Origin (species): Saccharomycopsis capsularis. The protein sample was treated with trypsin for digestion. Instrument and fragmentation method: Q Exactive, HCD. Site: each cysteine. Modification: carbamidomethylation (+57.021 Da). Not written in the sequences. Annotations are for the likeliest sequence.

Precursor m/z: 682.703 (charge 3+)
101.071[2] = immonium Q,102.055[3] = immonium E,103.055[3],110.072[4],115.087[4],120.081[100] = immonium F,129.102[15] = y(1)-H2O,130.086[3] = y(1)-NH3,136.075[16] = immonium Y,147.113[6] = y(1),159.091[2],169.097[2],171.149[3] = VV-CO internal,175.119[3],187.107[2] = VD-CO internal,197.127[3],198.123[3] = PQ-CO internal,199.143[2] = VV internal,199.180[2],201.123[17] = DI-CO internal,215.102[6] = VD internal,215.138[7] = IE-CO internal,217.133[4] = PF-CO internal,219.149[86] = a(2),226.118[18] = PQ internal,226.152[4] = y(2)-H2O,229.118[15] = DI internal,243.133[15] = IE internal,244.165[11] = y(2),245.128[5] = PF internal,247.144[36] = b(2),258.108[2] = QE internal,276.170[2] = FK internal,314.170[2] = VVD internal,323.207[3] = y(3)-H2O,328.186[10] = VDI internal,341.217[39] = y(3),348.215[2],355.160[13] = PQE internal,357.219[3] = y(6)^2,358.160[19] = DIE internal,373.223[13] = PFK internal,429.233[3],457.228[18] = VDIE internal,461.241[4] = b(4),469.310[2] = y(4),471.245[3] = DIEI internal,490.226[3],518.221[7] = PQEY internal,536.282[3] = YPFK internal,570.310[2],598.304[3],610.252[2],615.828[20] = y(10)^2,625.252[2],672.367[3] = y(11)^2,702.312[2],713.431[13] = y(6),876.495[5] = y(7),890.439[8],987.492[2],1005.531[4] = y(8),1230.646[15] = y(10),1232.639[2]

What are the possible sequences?
FVVDIEIPQEYPFKPPK
Match confidence: 99%

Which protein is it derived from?
Ubiquitin-conjugating enzyme E2 1 (DASC09_013040, A0AAV5QH36, Saccharomycopsis crataegensis), residues 52 to 68.

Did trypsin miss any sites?
No site was missed.

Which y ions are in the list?
y1, y2, y3, y4, y6, y7, y8, y10 and y11.